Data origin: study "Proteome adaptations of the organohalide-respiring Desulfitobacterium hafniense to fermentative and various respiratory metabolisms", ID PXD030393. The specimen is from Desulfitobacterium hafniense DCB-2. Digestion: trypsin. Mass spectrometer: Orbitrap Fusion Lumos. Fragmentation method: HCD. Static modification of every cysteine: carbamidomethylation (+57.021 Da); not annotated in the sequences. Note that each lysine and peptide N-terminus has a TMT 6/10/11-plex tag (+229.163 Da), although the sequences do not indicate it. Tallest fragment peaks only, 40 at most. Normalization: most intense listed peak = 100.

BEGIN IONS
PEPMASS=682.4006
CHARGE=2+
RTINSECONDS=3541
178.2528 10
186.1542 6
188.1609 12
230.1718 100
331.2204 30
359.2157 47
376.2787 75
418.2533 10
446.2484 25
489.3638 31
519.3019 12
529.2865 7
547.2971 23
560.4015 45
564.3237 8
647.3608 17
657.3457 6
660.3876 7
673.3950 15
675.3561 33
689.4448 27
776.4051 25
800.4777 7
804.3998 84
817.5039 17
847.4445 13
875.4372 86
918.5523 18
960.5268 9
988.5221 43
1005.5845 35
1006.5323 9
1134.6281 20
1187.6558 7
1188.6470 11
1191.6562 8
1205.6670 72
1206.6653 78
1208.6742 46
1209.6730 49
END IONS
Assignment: ESTQEAIK, confident, 99%
Modifications: only the fixed ones
Formula: C53[13C]8H104N12[15N]2O20
Calculated monoisotopic mass: 1362.7760 Da
Precursor error: +7.8 ppm
Cleavages seen: 7 of 7
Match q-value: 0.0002
Source protein: Copper-exporting P-type ATPase (Dhaf_3727, B8FRI3)
Measured neutral mass: 1362.787 Da
Residues whose order the peaks leave open: none
Peaks accounted for:
- 230.17: intact tag
- 875.44: b6
- 804.40: b5
- 376.28: y1
- 359.22: b1
- 560.40: y3
- 988.52: b7
- 1005.58: y7
- 675.36: b4
- 489.36: y2
- 331.22: a1
- 689.44: y4
- 776.41: a5
- 446.25: b2
- 547.30: b3
- 918.55: y6
- 817.50: y5
- 647.36: a4
- 673.40: parent-H2O++
- 847.44: a6
- 519.30: a3
- 418.25: a2
- 960.53: a7
- 800.48: y5-NH3
- 529.29: b3-H2O
- 657.35: b4-H2O